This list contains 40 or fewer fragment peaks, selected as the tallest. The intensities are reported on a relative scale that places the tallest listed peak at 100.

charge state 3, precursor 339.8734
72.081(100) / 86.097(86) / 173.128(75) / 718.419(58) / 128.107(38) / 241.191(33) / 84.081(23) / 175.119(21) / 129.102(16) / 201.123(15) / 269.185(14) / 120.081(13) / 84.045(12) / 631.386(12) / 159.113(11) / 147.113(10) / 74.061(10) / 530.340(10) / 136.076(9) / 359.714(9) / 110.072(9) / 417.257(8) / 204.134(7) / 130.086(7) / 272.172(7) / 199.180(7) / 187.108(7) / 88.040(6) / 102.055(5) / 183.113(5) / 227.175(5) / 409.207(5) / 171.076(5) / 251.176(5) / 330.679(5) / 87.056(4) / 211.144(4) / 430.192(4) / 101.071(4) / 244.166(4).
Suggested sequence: VSISTLNKR, 99%
Modified residues: none
Formula: C43H80N14O14
Calculated monoisotopic mass: 1016.5978 Da
Precursor mass error: +0.5 ppm
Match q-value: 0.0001
Measured neutral mass: 1016.598 Da
Fragment annotation:
mz,ion
175.119,y1
417.257,y3
530.340,y4
631.386,y5
718.419,y6
359.714,y6 2+
187.108,b2
159.113,a2
173.128,internal SI-CO
183.113,internal SI-H2O
201.123,internal SI
72.081,immonium V
74.061,immonium T
84.081,immonium K-NH3
86.097,immonium L/I
87.056,immonium N

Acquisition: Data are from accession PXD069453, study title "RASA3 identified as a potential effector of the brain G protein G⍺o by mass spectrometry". organism=Mus musculus. Conditions of this sample: material: whole brain lysate immunoprecipitate; treatment: anti-Gαo IP, GTPγS; dose: 100 µM nucleotide; extract: gel plug in-gel tryptic digest. Digestion of the proteins employed trypsin. Instrument = Q Exactive Plus; fragmentation = HCD.